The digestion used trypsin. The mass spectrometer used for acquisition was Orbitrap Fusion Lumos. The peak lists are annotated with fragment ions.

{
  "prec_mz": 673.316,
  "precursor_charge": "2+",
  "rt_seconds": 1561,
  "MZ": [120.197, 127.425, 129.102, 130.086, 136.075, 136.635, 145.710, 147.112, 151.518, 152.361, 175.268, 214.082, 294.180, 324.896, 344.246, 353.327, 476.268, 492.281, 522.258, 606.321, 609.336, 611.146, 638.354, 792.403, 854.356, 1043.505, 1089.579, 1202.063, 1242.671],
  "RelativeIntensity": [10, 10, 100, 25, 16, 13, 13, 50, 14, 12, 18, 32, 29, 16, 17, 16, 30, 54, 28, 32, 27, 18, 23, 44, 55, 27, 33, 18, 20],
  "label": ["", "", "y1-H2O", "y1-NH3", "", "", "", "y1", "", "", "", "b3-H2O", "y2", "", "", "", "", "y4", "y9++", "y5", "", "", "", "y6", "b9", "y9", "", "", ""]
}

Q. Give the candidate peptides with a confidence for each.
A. GSSAGGHWNPTFK
Certainty: confident, 99%

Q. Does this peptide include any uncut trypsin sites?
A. None present.

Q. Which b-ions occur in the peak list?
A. b9.

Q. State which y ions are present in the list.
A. y1, y2, y4, y5, y6 and y9.

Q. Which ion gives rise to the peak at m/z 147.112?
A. m/z 147.112 = y1; the last residue (K), charge 1+.